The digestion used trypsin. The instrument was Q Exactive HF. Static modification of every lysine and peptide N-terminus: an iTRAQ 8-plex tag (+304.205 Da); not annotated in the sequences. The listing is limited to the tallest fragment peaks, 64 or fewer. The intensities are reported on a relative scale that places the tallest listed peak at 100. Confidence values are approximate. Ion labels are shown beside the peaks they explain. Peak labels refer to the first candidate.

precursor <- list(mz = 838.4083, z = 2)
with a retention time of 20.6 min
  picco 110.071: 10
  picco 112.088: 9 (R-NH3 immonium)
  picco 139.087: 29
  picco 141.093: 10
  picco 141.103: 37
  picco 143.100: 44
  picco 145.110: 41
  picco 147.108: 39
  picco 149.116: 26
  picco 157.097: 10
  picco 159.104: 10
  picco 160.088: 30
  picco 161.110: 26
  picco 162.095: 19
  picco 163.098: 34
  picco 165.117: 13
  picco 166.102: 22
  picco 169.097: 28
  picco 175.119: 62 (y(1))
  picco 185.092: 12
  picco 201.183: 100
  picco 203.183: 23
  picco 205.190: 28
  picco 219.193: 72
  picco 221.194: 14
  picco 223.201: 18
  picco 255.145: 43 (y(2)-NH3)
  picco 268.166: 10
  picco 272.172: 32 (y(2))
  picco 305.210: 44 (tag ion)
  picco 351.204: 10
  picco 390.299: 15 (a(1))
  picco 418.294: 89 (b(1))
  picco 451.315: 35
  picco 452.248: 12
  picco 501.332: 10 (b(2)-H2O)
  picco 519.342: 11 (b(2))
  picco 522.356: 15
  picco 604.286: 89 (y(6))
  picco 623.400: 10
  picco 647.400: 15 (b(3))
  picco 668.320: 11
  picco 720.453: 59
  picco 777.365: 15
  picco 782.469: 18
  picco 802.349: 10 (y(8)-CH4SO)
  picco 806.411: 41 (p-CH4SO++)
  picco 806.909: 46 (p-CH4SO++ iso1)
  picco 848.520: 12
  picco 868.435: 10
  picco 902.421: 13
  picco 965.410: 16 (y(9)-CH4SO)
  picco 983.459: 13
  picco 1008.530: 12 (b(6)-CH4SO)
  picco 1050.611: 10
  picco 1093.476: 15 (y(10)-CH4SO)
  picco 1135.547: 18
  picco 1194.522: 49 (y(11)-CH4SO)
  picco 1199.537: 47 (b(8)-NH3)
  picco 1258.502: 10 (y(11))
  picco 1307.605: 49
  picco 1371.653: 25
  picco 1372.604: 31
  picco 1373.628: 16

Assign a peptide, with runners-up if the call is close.
#1 LTQYM[Oxidation]DGSGMPR	confident, 99%

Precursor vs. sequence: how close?
Expected m/z 838.4079; deviation +0.5 ppm.

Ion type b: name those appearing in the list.
b1, b2 and b3.